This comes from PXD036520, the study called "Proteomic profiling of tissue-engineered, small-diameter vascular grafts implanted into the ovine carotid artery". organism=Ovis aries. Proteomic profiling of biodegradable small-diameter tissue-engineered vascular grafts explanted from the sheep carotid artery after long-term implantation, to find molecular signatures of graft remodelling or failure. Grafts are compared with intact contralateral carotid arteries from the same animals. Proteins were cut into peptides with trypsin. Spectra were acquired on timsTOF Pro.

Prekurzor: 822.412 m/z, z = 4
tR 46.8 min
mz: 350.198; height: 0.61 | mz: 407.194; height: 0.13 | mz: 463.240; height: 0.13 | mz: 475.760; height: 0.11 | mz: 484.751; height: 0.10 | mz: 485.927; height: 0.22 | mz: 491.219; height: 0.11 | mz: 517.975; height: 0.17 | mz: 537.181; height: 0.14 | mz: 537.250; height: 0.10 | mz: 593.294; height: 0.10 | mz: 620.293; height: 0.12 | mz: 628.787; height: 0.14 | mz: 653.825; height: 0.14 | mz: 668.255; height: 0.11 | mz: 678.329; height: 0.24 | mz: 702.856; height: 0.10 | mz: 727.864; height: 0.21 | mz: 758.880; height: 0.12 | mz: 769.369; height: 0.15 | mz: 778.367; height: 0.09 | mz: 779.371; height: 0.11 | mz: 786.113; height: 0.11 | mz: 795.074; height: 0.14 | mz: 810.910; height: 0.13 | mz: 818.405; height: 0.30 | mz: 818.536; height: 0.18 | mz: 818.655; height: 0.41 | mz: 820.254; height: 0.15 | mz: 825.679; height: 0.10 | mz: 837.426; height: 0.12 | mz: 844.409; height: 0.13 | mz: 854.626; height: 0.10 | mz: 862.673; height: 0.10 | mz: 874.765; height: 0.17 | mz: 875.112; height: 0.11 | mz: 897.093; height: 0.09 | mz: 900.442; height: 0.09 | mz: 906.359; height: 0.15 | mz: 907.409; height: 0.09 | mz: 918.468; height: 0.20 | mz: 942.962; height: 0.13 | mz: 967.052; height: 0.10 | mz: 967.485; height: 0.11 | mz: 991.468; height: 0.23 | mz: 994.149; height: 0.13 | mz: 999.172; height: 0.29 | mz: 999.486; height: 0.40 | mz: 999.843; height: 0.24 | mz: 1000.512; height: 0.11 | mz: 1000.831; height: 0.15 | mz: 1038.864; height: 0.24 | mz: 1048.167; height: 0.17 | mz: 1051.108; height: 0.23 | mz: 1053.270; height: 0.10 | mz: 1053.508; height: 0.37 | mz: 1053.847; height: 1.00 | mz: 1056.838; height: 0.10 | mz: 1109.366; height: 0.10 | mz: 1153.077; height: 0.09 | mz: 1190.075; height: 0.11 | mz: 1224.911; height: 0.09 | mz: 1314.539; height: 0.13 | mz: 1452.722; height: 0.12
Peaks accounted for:
| m/z | ion |
|---|---|
| 350.198 | y6(2+) |
| 484.751 | y9(2+) +GPD |
| 628.787 | y11(2+) +QC(+57.02) |
| 678.329 | y12(2+) +V |
| 727.864 | y13(2+) +V |
| 999.172 | y25(3+) |
| 1053.508 | y26(3+) +Y |
| 407.194 | b3 +KYD |
| 778.367 | b6 +EEL |
| 907.409 | b7 +E |
| 702.856 | b11(2+) |
| 967.485 | b24(3+) |
| 999.843 | b25(3+) +P |
| 620.293 | y11-17(2+) |
| 537.181 | int(YDEE) |
| 1053.847 | y26(3+) iso1 |
Leading candidate: KYDEELEERLVEWIVVQC(+57.02)GPDVGRPDR (almost certain)
Modifications: carbamidomethylation on C18
Calculated monoisotopic mass: 3285.6088 Da
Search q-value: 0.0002
Neutral mass: 3285.619 Da
Residues the ladder does not order: E4-L6, E8-V11, E12-I14, Q17-C18, G19-D21, V22-R24, D26-R27